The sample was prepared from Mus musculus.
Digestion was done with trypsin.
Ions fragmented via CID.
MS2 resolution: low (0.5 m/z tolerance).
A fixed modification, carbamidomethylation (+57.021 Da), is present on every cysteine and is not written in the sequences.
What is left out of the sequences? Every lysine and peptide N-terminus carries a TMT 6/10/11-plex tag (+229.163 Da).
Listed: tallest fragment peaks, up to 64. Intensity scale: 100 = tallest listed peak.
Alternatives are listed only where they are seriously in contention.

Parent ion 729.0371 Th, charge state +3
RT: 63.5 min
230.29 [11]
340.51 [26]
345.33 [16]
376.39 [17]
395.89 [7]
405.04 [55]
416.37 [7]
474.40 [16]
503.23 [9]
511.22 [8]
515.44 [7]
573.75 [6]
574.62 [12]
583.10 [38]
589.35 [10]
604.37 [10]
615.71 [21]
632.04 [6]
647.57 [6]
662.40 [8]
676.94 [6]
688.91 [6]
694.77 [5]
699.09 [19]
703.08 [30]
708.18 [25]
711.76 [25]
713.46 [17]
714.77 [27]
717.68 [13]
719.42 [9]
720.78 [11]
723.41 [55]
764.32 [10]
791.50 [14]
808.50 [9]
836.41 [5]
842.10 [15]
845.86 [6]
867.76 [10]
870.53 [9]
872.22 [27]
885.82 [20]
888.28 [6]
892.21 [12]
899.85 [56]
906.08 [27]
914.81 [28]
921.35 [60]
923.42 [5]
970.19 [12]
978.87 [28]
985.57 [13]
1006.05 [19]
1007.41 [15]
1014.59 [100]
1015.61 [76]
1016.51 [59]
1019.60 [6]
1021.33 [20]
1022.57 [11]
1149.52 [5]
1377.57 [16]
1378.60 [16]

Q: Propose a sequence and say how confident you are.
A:
1. DASTCQEQLDEFRK - 99%

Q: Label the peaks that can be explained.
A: y1 (376.39) | y3^2 (340.51) | y4 (808.50) | y4^2 (405.04) | y5 (923.42) | y7^2 (583.10) | y8^2 (647.57) | y9^2 (711.76) | y11^2 (842.10) | y12^2 (885.82) | y13^2 (921.35) | b1 (345.33) | b2 (416.37) | b3 (503.23) | b4 (604.37) | b5 (764.32) | b6 (892.21) | b7 (1021.33) | b7^2 (511.22) | b8 (1149.52) | b9^2 (632.04) | b10 (1377.57) | y2-17 (515.44) | y3-17 (662.40) | y6-17 (1019.60) | y7-18^2 (573.75) | y10^2 or y4-17 (791.50) | prec-18^3 (723.41) | b10 13C (1378.60)

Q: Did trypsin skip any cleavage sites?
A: 1 in total, after R13.

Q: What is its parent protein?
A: Microtubule-actin cross-linking factor 1, isoforms 1/2/3/4 (Macf1, Q9QXZ0), residues 4283 to 4296.